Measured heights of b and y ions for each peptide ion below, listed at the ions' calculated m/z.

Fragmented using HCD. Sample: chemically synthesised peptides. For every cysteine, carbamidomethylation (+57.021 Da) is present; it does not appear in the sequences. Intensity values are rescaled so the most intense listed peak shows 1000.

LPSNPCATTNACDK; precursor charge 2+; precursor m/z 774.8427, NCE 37
<peaks>
147.113  188 y1,
211.144  337 b2,
262.140  146 y2,
298.176  245 b3,
412.219  276 b4,
422.170  553 y3,
493.208  189 y4,
569.237  387 y10++,
607.250  342 y5,
708.298  396 y6,
809.346  421 y7,
880.383  571 y8,
1040.414  354 y9,
1137.466  1000 y10,
1338.541  189 y12
</peaks>

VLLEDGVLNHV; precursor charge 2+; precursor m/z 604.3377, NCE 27
<peaks>
213.160  866 b2,
255.145  126 y2,
326.244  164 b3,
369.188  154 y3,
455.286  52 b4,
482.272  213 y4,
498.261  147 y9++,
545.798  16 b10++,
554.803  54 y10++,
570.313  27 b5,
581.341  47 y5,
627.335  29 b6,
638.362  265 y6,
726.403  15 b7,
753.389  555 y7,
882.432  664 y8,
995.516  1000 y9,
1090.589  11 b10,
1108.600  104 y10
</peaks>

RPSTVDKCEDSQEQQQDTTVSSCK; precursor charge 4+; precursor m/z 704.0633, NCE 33
<peaks>
147.113  55 y1,
241.107  35 y4++,
254.161  131 b2,
290.642  27 y5++,
307.143  271 y2,
341.193  37 b3,
394.175  309 y3,
425.859  23 b11+++,
442.241  132 b4,
472.735  52 b8++,
481.208  1000 y4,
511.560  58 b13+++,
537.256  173 b9++,
541.309  246 b5,
554.246  34 b14+++,
580.276  534 y5,
594.769  439 b10++,
596.932  99 b15+++,
638.285  309 b11++,
639.618  66 b16+++,
641.291  34 y11++,
656.336  352 b6,
681.324  533 y6,
702.315  595 b12++,
758.315  235 y19+++,
766.836  667 b13++,
782.371  458 y7,
813.357  81 y14++,
830.865  451 b14++,
886.382  142 y23+++,
894.894  206 b15++,
897.398  768 y8,
958.924  74 b16++,
1016.437  84 b17++,
1025.457  302 y9,
1073.504  29 b9,
1153.515  86 y10,
1188.531  62 b10,
1275.563  30 b11
</peaks>

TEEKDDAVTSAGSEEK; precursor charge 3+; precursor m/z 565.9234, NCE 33
<peaks>
147.113  190 y1,
203.103  220 y3++,
231.098  260 b2,
276.155  193 y2,
359.648  36 b6++,
360.140  65 b3,
395.167  85 b7++,
404.688  120 y8++,
405.198  71 y3,
444.701  78 b8++,
492.230  133 y4,
495.225  127 b9++,
549.251  916 y5,
603.262  89 b5,
620.289  725 y6,
707.321  915 y7,
718.289  89 b6,
733.336  47 y14++,
789.326  989 b7,
808.368  1000 y8,
888.395  378 b8,
978.474  96 y10,
989.442  52 b9
</peaks>

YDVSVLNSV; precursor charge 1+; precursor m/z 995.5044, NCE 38
<peaks>
205.118  104 y2,
279.098  1000 b2,
319.161  48 y3,
378.166  261 b3,
465.198  179 b4
</peaks>

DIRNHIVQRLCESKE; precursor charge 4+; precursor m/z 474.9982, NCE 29
<peaks>
148.060  455 y1,
229.118  52 b2,
276.155  32 y2,
318.664  319 b5++,
363.187  77 y3,
375.206  206 b6++,
421.224  64 y10+++,
424.741  52 b7++,
466.910  43 y11+++,
469.254  81 b11+++,
499.262  61 b4,
512.268  86 b12+++,
525.256  208 y8++,
541.279  70 b13+++,
556.958  51 y13+++,
574.790  1000 y9++,
583.977  88 b14+++,
631.332  175 y10++,
636.321  543 b5,
767.899  60 b12++,
811.415  84 b13++
</peaks>